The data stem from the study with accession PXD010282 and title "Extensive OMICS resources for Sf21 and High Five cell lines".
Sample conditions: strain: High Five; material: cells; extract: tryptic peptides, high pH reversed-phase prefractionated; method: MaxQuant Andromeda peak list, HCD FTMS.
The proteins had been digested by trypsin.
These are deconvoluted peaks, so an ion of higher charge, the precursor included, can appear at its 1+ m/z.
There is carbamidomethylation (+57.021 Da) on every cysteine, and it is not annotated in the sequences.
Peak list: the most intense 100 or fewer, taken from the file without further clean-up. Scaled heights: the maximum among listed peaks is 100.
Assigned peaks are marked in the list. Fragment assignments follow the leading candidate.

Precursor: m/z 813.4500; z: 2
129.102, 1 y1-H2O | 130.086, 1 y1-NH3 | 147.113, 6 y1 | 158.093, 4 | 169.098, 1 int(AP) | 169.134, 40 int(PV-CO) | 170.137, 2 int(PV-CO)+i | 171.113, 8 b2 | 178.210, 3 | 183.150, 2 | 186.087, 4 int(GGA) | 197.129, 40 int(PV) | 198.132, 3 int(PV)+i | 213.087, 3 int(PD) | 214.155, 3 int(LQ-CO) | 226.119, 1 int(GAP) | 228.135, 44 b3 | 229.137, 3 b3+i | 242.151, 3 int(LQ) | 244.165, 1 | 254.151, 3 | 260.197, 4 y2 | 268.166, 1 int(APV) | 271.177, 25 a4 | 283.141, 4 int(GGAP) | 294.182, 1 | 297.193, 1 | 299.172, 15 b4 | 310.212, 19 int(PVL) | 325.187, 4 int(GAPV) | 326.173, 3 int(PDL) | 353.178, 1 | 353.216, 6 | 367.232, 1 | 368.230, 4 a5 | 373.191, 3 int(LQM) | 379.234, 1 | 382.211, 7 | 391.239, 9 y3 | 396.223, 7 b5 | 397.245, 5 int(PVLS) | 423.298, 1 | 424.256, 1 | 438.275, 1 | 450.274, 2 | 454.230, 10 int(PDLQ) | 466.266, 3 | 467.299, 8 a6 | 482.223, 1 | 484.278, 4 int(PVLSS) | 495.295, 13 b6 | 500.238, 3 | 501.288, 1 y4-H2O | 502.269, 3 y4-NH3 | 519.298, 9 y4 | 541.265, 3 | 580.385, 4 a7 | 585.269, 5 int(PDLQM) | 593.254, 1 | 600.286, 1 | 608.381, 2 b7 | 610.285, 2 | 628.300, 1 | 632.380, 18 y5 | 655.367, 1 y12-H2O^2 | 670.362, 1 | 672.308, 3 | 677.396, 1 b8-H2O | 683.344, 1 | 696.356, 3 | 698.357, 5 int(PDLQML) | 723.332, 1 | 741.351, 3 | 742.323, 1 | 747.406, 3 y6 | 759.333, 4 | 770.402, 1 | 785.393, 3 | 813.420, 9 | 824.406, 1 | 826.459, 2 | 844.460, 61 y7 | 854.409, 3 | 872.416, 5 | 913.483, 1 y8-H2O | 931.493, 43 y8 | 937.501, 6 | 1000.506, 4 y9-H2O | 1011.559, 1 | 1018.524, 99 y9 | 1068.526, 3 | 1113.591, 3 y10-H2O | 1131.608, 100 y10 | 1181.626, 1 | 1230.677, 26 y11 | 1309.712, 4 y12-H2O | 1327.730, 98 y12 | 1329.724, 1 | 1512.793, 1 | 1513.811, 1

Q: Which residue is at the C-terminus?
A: It is lysine (K).

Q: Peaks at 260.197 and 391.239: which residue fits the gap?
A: The residue mass of methionine (M) is 131.040, which matches the gap of 131.042.

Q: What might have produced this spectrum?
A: IGGAPVLSSPDLQMLK - 0.99